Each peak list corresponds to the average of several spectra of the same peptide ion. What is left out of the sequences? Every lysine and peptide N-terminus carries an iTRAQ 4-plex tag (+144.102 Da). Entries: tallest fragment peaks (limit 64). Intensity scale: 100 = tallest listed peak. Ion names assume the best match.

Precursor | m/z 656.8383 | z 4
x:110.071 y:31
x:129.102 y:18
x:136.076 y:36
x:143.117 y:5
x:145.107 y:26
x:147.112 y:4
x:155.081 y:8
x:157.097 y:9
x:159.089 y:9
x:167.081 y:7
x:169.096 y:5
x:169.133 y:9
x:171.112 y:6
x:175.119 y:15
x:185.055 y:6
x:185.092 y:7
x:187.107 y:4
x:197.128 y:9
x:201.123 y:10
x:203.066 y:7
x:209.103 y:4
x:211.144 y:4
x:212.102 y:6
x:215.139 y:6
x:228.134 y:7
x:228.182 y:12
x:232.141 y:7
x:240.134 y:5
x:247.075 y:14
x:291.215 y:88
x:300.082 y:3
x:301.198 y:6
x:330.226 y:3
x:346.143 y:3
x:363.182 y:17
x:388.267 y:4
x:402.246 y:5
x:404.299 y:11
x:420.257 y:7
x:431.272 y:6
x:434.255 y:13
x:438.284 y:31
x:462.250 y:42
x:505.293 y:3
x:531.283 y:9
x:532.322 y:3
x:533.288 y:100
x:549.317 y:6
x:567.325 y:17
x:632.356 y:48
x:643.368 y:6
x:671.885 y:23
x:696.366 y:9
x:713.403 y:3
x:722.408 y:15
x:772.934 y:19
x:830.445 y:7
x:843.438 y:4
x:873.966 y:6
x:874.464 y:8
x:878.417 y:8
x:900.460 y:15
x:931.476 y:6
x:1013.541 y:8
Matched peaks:
291.22 → y1 +K
438.28 → y2 +F
567.33 → y3 +E
696.37 → y4 +E
843.44 → y5 +F
900.46 → y6 +G
1013.54 → y7 +L
643.37 → y8++ +K
671.89 → y9++ +G
722.41 → y10++ +T
772.93 → y11++ +T
830.45 → y12++ +D
873.97 → y13++ +S
931.48 → y14++ +D
232.14 → b1 +S
363.18 → b2 +M
462.25 → b3 +V
533.29 → b4 +A
632.36 → b5 +V
878.42 → b7 +MD
549.32 → y3-H2O
713.40 → y10-H2O++
434.26 → a3
505.29 → a4
143.12 → int VA-CO
171.11 → int VA
185.06 → int DS-H2O
203.07 → int DS
247.08 → int MD
330.23 → int GK
346.14 → int VMD
431.27 → int TGK
532.32 → int TTGK
145.11 → whole tag
874.46 → y13++ 13C
Proposed peptides:
#1 SMVAVMDSDTTGKLGFEEFK: 99%
Molecular formula: C107[13C]9H186N25[15N]3O36S2 | Calculated monoisotopic mass: 2623.3239 Da | Share of listed intensity explained: 68% | Bonds covered: 19 of 19 | Order taken from the database: none

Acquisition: Source species: Plasmodium falciparum. Ion dissociation was performed by HCD.